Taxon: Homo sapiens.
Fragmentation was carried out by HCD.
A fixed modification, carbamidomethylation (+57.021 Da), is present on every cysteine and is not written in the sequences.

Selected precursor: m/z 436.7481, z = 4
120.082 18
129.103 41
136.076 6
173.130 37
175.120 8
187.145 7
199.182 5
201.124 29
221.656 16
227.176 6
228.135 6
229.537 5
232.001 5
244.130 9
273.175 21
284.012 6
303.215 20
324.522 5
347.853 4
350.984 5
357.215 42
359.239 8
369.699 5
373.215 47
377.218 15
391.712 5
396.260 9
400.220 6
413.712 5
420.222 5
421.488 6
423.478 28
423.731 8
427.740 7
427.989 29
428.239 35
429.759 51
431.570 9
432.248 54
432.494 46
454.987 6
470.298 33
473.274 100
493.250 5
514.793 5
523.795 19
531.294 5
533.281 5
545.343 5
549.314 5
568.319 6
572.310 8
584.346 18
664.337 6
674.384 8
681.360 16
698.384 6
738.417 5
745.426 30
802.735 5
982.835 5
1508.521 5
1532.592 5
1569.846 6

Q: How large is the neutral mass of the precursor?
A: Result 1742.963 Da; calc: (m/z − 1.00728) × 4.

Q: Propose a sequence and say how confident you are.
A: KDIINNTSLAELEKR
Confidence in the match: 0.99
Close rivals: none

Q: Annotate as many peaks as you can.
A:
* 173.130 = internal SL-CO
* 175.120 = y1
* 199.182 = internal II-CO
* 201.124 = internal SL
* 227.176 = internal II
* 228.135 = internal IN
* 244.130 = b2
* 273.175 = y4++
* 303.215 = y2
* 357.215 = b3
* 373.215 = y6++
* 391.712 = b7-NH3++
* 400.220 = b7++
* 429.759 = y7++
* 432.248 = prec-H2O++++
* 432.494 = prec-NH3++++
* 470.298 = b4
* 473.274 = y8++
* 514.793 = y9-H2O++
* 523.795 = y9++
* 545.343 = y4
* 572.310 = y10-NH3++
* 584.346 = b5
* 674.384 = y5
* 681.360 = b6-NH3
* 698.384 = b6
* 745.426 = y6
* 1569.846 = b14